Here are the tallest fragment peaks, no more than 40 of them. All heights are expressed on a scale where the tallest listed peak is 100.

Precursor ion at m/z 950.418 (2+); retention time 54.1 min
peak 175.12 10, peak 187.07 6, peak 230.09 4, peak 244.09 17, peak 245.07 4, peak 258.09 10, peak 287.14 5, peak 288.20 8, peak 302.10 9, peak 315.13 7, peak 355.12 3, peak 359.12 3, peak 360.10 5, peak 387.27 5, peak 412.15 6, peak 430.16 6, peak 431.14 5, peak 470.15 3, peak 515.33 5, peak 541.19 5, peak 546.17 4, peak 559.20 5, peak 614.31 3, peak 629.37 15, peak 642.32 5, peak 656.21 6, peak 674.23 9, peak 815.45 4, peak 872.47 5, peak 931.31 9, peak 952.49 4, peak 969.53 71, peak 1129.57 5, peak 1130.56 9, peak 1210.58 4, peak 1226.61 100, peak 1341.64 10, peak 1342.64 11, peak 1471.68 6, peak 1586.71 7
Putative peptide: GADADEDPC(+57.02)PGWNQVLR (0.99)
Mods: carbamidomethylation on C9
Molecular formula: C79H118N24O29S
Theoretical neutral mass: 1898.8217 Da
Explained intensity: 85%
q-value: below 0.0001
Protein match: Sec39 domain-containing protein (SMACR_04042, A0A8S8ZZ44)
Order not shown by the fragments: G1-D3, P8-C9
Fragment annotation: y1 175.12; y2 288.20; y3 387.27; y4 515.33; y5 629.37; y6 815.45; y7 872.47; y8 969.53; y10 1226.61; y11 1341.64; b3 244.09; b4 315.13; b5 430.16; b6 559.20; b7 674.23; b9 931.31; y8-NH3 952.49; b5-H2O 412.15; b6-H2O 541.19; b7-H2O 656.21; a4 287.14; internal AD 187.07; internal PC(+57.02) 258.09; internal DAD 302.10; internal DED 360.10; internal DADE 431.14; y11 13C 1342.64

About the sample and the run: Sample: Sordaria macrospora. Conditions of this sample: strain: R19027 (wild type); genotype: wild type; genome: PRJNA391581; material: mycelium; time: 7 days; medium: BMM liquid medium; method: trypsin digestion, pH 8. The digest was prepared with trypsin.